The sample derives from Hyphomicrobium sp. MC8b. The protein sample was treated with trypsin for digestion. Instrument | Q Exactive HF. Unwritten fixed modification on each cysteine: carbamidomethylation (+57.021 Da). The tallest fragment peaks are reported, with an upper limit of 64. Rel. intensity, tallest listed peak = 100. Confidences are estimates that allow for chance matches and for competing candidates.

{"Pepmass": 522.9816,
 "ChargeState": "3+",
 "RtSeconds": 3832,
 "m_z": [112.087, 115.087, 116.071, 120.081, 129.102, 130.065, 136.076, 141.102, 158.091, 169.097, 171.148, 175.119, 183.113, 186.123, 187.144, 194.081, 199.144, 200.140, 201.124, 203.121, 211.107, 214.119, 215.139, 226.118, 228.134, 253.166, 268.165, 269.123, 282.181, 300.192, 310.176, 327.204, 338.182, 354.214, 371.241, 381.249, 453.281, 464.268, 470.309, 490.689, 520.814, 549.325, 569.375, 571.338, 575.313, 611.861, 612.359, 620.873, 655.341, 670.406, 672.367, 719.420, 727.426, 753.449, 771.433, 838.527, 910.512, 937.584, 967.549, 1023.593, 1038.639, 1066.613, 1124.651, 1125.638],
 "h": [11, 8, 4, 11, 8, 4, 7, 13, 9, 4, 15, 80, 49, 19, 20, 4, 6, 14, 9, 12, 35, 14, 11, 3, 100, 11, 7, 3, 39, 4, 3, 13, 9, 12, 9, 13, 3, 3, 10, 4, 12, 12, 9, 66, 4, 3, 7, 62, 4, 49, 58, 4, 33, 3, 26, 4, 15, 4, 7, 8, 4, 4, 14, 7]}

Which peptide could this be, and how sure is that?
LNVVTLRVPSLAER - firm

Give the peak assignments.
112.087 -> immonium R-NH3; 158.091 -> y1-NH3; 171.148 -> int. VV-CO; 175.119 -> y1; 183.113 -> int. VT-H2O; 186.123 -> int. NV-CO; 187.144 -> int. TL-CO; 199.144 -> int. VV; 200.140 -> a2; 201.124 -> int. VT; 211.107 -> b2-NH3; 214.119 -> int. NV; 215.139 -> int. TL; 228.134 -> b2; 282.181 -> int. VVT-H2O; 300.192 -> int. VVT; 310.176 -> b3-NH3; 327.204 -> b3; 371.241 -> int. TLR; 464.268 -> y8^2+; 470.309 -> int. VTLR; 520.814 -> y9^2+; 571.338 -> y10^2+; 575.313 -> y5; 611.861 -> y11-H2O^2+; 612.359 -> y11-NH3^2+; 620.873 -> y11^2+; 655.341 -> y6-NH3; 670.406 -> y12^2+; 672.367 -> y6; 727.426 -> y13^2+; 771.433 -> y7; 910.512 -> y8-NH3; 1023.593 -> y9-NH3; 1124.651 -> y10-NH3